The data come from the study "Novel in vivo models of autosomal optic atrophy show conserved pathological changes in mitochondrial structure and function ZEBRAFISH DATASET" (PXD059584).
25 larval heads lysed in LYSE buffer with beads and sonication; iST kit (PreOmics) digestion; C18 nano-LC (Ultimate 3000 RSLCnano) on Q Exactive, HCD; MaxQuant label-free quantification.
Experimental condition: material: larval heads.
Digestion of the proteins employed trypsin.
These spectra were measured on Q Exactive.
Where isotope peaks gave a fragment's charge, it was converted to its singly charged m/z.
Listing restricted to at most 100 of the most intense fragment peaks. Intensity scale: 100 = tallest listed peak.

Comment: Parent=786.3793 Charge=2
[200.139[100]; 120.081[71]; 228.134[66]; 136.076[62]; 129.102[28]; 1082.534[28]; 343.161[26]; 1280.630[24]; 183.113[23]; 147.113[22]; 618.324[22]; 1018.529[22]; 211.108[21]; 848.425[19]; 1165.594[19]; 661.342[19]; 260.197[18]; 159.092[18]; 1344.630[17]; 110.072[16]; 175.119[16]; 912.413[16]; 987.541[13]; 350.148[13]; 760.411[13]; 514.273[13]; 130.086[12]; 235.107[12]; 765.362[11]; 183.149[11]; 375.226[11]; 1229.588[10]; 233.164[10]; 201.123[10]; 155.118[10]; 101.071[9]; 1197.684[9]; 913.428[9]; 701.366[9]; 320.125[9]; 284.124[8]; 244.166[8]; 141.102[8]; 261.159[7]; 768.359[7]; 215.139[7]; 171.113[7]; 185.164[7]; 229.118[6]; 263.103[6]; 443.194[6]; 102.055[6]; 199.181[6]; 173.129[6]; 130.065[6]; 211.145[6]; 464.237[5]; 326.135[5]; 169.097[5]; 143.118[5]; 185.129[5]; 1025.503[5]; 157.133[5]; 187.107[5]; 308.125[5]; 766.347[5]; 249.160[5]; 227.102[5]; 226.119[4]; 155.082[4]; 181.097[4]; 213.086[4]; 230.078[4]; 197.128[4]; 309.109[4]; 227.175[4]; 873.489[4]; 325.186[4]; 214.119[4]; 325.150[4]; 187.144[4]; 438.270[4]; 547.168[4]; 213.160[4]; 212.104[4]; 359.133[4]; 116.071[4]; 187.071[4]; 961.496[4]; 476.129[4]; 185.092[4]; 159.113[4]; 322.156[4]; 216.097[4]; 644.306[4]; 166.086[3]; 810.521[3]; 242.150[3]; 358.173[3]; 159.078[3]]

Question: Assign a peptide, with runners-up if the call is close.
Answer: NLDFGLFM[+15.9949]GWDLK (firm)

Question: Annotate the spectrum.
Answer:
m/z 147.113: y1
m/z 260.197: y2
m/z 375.226: y3
m/z 618.324: y5
m/z 765.362: y6
m/z 1025.503: y8
m/z 1082.534: y9
m/z 1344.630: y11
m/z 228.134: b2
m/z 343.161: b3
m/z 129.102: y1-H2O
m/z 130.086: y1-NH3
m/z 701.366: y6-CH4SO
m/z 848.425: y7-CH4SO
m/z 1018.529: y9-CH4SO
m/z 1280.630: y11-CH4SO
m/z 211.108: b2-NH3
m/z 325.150: b3-H2O
m/z 326.135: b3-NH3
m/z 200.139: a2
m/z 143.118: internal-GL-CO
m/z 171.113: internal-GL
m/z 201.123: internal-LD-CO
m/z 229.118: internal-LD
m/z 233.164: internal-LF-CO
m/z 235.107: internal-DF-CO
m/z 261.159: internal-LF
m/z 263.103: internal-DF
m/z 320.125: internal-DFG
m/z 359.133: internal-GWD
m/z 120.081: Imm-F
m/z 159.092: Imm-W

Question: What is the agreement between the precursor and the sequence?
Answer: With a calculated m/z of 786.3818, the error comes to -3.1 ppm.

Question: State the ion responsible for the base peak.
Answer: That peak, m/z 200.139, is a2: the first 2 residues (NL), charge 1+, minus CO.